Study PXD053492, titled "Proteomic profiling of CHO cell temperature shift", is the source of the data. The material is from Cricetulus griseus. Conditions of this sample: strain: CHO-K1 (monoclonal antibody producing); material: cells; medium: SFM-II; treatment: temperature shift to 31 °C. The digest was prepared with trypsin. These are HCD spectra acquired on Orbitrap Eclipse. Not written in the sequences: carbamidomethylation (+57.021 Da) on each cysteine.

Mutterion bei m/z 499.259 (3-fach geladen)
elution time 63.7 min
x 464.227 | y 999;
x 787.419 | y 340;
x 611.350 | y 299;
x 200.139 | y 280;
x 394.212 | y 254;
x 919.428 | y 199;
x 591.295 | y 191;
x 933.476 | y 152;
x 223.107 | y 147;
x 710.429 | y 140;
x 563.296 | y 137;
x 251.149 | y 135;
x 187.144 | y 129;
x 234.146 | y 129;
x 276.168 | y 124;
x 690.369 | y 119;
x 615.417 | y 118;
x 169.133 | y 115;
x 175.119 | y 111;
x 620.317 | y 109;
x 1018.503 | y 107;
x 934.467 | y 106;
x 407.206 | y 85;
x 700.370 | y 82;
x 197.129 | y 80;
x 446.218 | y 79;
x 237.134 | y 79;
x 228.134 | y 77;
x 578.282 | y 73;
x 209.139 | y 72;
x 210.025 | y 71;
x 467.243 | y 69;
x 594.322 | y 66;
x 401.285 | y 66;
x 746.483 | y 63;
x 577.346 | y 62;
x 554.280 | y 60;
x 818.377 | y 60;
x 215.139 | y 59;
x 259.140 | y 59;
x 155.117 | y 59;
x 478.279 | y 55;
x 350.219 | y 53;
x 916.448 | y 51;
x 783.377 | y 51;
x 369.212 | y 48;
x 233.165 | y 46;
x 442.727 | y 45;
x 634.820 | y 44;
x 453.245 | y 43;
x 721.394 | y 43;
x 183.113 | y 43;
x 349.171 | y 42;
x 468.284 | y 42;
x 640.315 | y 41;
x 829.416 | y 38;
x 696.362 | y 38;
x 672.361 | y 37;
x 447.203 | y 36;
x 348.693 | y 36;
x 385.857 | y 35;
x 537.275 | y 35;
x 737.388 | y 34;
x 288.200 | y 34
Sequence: NLLHVTDT[-18.0106]GVGMTR
Posterior probability: 0.40
Competing matches: NLLHVTD[-18.0106]TGVGMTR (0.35); NLLHVT[-18.0106]DTGVGMTR (0.10)
The site of the modification is ambiguous.
Source protein: Endoplasmin (Hsp90b1, G3HQM6)
Protein positions: 143-156
What each peak is, assuming the first:
ion	m/z
y1	175.119
a2	200.139
int. HV-CO	209.139
b2	228.134
int. HV	237.134
int. LH	251.149
y2-NH3	259.140
y2	276.168
int. LHV	350.219
y11+++	385.857
y3	407.206
y4-H2O	446.218
y4-NH3	447.203
y4	464.227
b9++	467.243
b4	478.279
y5	563.296
b5	577.346
y11++	578.282
y6	620.317
y12++	634.820
y8	818.377
b9-NH3	916.448
y9	919.428
b9	933.476
y10	1018.503